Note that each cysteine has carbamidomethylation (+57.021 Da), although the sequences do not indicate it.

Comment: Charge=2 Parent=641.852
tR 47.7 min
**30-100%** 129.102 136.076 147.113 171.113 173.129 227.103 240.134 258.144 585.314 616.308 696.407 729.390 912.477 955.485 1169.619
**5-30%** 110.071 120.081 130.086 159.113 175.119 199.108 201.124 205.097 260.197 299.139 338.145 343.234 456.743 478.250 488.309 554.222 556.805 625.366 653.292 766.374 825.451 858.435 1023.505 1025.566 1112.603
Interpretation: IGSLSEAHEVLK
Assignment confidence: 99%
Modifications: none | Calculated monoisotopic mass: 1281.6929 Da | Bond coverage: 10 of 11 | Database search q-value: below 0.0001 | Source protein: Uncharacterized protein (LOC101252256, A0A3Q7J365) | Species: Solanum lycopersicum | Precursor neutral mass: 1281.689 Da
What each peak is:
y8	912.477
b3	258.144
y11	1169.619
y1	147.113
b2	171.113
y1-H2O	129.102
int(SL-CO)	173.129
b3-H2O	240.134
y6	696.407
y11^2+	585.314
b10	1023.505
y7	825.451
y2	260.197
y5	625.366
y9	1025.566
y1-NH3	130.086
int(SL)	201.124
y4	488.309
int(EAH)	338.145
y10^2+	556.805
y8^2+	456.743
Imm-H	110.071
y10	1112.603

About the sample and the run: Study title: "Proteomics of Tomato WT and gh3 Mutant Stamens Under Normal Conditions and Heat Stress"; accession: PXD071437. The material is from Solanum lycopersicum. Proteins were subjected to digestion with trypsin. Tandem mass spectra were obtained on Q Exactive.